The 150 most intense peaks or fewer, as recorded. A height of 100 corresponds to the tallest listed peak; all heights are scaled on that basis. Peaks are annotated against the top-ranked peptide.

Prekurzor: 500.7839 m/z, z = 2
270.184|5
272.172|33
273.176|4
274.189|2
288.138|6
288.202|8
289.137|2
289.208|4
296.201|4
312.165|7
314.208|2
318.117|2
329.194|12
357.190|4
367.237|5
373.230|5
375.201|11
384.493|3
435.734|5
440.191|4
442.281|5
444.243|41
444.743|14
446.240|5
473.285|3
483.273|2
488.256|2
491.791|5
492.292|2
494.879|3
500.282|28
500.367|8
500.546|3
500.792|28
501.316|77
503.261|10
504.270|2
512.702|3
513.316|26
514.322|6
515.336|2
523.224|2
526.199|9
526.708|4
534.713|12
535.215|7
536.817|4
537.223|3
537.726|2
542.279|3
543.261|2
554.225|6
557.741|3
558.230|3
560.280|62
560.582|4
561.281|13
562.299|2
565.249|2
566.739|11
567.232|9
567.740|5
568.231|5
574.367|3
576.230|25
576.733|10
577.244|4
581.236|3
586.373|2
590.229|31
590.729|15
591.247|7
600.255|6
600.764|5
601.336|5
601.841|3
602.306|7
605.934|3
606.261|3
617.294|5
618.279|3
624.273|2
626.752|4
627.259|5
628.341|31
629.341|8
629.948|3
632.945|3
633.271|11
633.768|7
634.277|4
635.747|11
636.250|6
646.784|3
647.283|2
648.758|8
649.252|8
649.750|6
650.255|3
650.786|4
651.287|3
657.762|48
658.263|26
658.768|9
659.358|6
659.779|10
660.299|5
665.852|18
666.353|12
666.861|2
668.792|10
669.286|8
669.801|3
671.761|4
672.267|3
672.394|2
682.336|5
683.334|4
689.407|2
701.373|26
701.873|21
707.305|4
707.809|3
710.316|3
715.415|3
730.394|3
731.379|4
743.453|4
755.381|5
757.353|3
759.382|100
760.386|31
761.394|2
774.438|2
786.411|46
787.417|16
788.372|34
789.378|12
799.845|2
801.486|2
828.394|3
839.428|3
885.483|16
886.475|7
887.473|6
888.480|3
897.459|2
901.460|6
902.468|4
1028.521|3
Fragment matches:
- y3, 329.194
- y4, 442.281
- y5, 513.316
- y6, 628.341
- y7, 759.382
- y8^2, 444.243
- b3, 373.230
- b4, 488.256
- y3-NH3, 312.165
- y8-NH3^2, 435.734
- y8^2 M+1, 444.743
- y5 M+1, 514.322
- y6 M+1, 629.341
- y7 M+1, 760.386
- y7 M+2, 761.394
Match: IKMDALPGR - medium or LKMDALPGR - very low
I/L variants: identical fragment masses.
Observed mass: 999.553 Da
Probable second peptide in the scan: QHLIGTHEIGLQR, charge 3, m/z 501.28; its peaks: y4 473.285, b4 492.292, y5 586.373, y6 715.415, b7 787.417

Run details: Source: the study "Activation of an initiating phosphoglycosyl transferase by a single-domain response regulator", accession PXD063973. The sample was taken from Myxococcus xanthus DK 1622. Experimental condition: strain: DK1622 background; material: cells. Digestion was done with trypsin. Spectra were recorded on Orbitrap Exploris 480 using HCD fragmentation.